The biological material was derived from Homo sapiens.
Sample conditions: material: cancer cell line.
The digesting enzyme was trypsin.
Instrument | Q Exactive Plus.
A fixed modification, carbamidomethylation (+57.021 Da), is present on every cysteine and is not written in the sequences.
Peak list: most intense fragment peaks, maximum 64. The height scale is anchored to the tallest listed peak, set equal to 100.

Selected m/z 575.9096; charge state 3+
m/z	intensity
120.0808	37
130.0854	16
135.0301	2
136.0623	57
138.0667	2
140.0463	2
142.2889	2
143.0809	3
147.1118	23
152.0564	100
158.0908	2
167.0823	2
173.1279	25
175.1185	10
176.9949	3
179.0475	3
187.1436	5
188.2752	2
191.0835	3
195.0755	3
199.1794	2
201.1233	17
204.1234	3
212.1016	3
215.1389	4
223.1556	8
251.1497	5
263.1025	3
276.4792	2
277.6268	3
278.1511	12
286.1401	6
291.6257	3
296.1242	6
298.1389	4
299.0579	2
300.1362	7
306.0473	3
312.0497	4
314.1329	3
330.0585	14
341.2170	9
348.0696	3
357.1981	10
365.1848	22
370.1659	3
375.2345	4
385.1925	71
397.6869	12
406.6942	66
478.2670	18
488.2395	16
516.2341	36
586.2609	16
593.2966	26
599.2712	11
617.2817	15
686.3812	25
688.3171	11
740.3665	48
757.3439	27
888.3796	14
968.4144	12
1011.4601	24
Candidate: RNNMTAS[+79.9663]MFDLSMK
Conf.: confident
Modified residues: phosphorylation on S7
Chemical formula: C67H113N20O25PS3
Theoretical neutral mass: 1724.7085 Da
Precursor mass error: -0.9 ppm
Share of listed intensity explained: 53%
Bond coverage: 10 of 13
Observed mass: 1724.707 Da
Cleavage: one end was not made by the enzyme
Order not shown by the fragments: R1-N3, S7-M8
Ion assignments:
385.19,b3+
740.37,y6+
120.08,F immonium
516.23,b4+
757.34,b7-H3PO4+
593.30,y5+
173.13,int. LS-CO
1011.46,y9-H3PO4+
147.11,y1+
365.18,y3+
478.27,y4+
201.12,int. LS
488.24,a4+
130.09,y1-NH3+
617.28,b5+
888.38,b8-H3PO4+
278.15,y2+
599.27,b5-H2O+
688.32,b6+
357.20,a3+
300.14,b5-H2O++
263.10,int. FD